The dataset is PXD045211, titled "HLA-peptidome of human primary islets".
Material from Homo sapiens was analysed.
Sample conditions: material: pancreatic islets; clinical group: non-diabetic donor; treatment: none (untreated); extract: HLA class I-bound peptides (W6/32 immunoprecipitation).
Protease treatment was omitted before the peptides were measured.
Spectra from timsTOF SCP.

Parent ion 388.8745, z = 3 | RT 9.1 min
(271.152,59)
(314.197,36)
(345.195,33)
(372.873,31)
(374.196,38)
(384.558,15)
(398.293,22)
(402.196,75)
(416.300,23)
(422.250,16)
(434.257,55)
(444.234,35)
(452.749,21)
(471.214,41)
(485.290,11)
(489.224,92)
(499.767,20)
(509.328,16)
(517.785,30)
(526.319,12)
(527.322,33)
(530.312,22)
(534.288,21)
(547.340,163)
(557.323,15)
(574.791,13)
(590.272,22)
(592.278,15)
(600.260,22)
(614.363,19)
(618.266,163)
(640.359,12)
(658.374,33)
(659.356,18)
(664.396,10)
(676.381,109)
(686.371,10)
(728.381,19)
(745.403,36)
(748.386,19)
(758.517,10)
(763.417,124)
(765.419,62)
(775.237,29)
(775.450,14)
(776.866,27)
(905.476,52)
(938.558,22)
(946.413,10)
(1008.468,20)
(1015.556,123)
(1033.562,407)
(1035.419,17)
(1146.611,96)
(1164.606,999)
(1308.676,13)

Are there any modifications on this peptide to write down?
Modifications to report: none.

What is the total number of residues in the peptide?
The peptide is 9 residues long.

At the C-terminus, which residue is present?
Methionine (M)

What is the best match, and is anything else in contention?
RNMSEIRKM
Chance of being right: 99%
Also possible: n/a

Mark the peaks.
434.257 y3 | 547.340 y4 | 676.381 y5 | 763.417 y6 | 271.152 b2 | 402.196 b3 | 489.224 b4 | 618.266 b5 | 444.234 b7^2+ | 1015.556 b8 | 530.312 y4-17 | 658.374 y5-18 | 659.356 y5-17 | 745.403 y6-18 | 471.214 b4-18 | 600.260 b5-18 | 499.767 b8-17^2+ | 374.196 a3 | 590.272 a5 | 1164.606 precursor | 398.293 int. IRK